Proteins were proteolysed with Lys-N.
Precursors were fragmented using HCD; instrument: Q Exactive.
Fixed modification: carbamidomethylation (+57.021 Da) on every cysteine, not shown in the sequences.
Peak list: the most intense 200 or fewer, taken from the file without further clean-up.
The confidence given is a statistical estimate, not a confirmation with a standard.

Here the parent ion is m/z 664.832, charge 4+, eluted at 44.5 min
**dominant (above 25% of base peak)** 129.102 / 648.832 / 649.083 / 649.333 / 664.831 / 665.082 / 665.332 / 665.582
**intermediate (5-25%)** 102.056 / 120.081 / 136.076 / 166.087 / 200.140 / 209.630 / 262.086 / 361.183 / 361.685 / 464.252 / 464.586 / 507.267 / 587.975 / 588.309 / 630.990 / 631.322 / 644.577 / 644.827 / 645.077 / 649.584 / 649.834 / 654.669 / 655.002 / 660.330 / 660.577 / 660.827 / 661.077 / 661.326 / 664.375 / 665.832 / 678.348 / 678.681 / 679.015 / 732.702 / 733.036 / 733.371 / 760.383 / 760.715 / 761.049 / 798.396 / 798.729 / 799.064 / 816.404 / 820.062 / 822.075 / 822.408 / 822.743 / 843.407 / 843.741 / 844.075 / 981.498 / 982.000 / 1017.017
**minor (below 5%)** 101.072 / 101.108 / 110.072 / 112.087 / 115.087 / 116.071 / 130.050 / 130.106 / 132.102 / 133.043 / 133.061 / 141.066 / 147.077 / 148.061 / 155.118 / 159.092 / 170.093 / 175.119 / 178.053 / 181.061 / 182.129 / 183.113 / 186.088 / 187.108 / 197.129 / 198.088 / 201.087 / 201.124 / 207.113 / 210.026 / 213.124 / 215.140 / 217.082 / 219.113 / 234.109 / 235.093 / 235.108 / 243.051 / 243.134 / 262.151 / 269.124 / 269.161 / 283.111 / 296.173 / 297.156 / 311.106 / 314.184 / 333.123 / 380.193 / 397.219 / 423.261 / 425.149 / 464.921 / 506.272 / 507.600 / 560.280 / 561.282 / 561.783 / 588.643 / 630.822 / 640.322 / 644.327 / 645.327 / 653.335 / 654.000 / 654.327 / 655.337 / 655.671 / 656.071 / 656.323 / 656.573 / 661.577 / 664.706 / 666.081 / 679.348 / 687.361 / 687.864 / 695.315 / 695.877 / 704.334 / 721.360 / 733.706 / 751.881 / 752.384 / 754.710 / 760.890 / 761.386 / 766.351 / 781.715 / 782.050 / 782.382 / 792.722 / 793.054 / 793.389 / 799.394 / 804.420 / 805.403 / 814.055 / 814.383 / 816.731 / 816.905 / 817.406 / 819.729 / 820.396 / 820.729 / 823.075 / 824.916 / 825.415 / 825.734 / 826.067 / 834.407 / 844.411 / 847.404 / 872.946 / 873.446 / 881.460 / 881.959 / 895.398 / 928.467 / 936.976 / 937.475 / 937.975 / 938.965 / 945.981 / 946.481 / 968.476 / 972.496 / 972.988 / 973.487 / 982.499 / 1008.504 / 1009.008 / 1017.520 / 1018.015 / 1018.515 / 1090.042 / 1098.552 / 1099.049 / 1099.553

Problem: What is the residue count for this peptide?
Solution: A total of 23 residues.

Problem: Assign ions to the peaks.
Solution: 175.119 y1; 262.151 y2; 209.630 y3²⁺; 721.360 y6; 361.183 y6²⁺; 561.282 y10²⁺; 695.877 y12²⁺; 464.252 y12³⁺; 507.267 y13³⁺; 824.916 y14²⁺; 881.460 y15²⁺; 587.975 y15³⁺; 945.981 y16²⁺; 630.990 y16³⁺; 981.498 y17²⁺; 654.669 y17³⁺; 1017.017 y18²⁺; 678.348 y18³⁺; 1098.552 y19²⁺; 732.702 y19³⁺; 781.715 y20³⁺; 819.729 y21³⁺; 843.407 y22³⁺; 200.140 b2; 314.184 b3; 695.315 b6; 766.351 b7; 895.398 b8; 968.476 b17²⁺; 704.334 y6-NH3; 630.822 y11-NH3²⁺; 687.361 y12-NH3²⁺; 751.881 y13-NH3²⁺; 816.404 y14-NH3²⁺; 872.946 y15-NH3²⁺; 936.976 y16-H2O²⁺; 937.475 y16-NH3²⁺; 972.496 y17-H2O²⁺; 972.988 y17-NH3²⁺; 1008.504 y18-NH3²⁺; 1090.042 y19-NH3²⁺; 182.129 b2-H2O; 183.113 b2-NH3; 296.173 b3-H2O; 297.156 b3-NH3; 397.219 b4-CH4SO; 560.280 b5-CH4SO; 631.322 b6-CH4SO; 101.108 a1; 648.832 parent-CH4SO⁴⁺; 660.330 parent-H2O⁴⁺; 660.577 parent-NH3⁴⁺; 664.831 parent⁴⁺; 186.088 int AN; 201.087 int AE; 201.124 int SL; 207.113 int YA-CO; 215.140 int EL-CO; 217.082 int ES; 235.108 int YA; 243.134 int EL; 262.086 int NM(+15.99); 283.111 int M(+15.99)Y-CO; 311.106 int M(+15.99)Y; 333.123 int ANM(+15.99); 425.149 int NM(+15.99)Y; 102.056 imm(E); 112.087 imm(R-NH3); 136.076 imm(Y); 361.685 y6²⁺+i; 464.586 y12³⁺+i; 464.921 y12³⁺+2i; 507.600 y13³⁺+i; 561.783 y10²⁺+i; 588.309 y15³⁺+i; 588.643 y15³⁺+2i; 649.083 parent-CH4SO⁴⁺+i; 649.333 parent-CH4SO⁴⁺+2i; 649.584 parent-CH4SO⁴⁺+3i; 655.002 y17³⁺+i; 655.337 y17³⁺+2i; 655.671 y17³⁺+3i; 660.827 parent-NH3⁴⁺+i; 661.077 parent-NH3⁴⁺+2i; 661.326 parent-NH3⁴⁺+3i; 665.082 parent⁴⁺+i; 665.332 parent⁴⁺+2i; 665.582 parent⁴⁺+3i; 678.681 y18³⁺+i; 679.015 y18³⁺+2i; 679.348 y18³⁺+3i; 687.864 y12-NH3²⁺+i; 733.036 y19³⁺+i; 733.371 y19³⁺+2i; 733.706 y19³⁺+3i; 752.384 y13-NH3²⁺+i; 782.050 y20³⁺+i; 782.382 y20³⁺+2i; 816.905 y14-NH3²⁺+i; 817.406 y14-NH3²⁺+2i; 820.062 y21³⁺+i; 820.396 y21³⁺+2i; 820.729 y21³⁺+3i; 825.415 y14²⁺+i; 843.741 y22³⁺+i; 844.075 y22³⁺+2i; 844.411 y22³⁺+3i; 873.446 y15-NH3²⁺+i; 881.959 y15²⁺+i; 937.975 y16-NH3²⁺+i; 946.481 y16²⁺+i; 973.487 y17-NH3²⁺+i; 982.000 y17²⁺+i; 982.499 y17²⁺+2i; 1009.008 y18-NH3²⁺+i; 1017.520 y18²⁺+i; 1018.015 y18²⁺+2i; 1018.515 y18²⁺+3i; 1099.049 y19²⁺+i; 1099.553 y19²⁺+2i

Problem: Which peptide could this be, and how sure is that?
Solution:
1. KANM(+15.99)YAAELEELRASLESSERSR, probability 0.99

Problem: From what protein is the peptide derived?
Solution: Paramyosin (A0A1I8JI03), residues 1703 to 1725; the same sequence is also encoded elsewhere (other genes: 3).

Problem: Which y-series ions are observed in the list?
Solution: y1, y2, y3, y6, y10, y12, y13, y14, y15, y16, y17, y18, y19, y20, y21 and y22.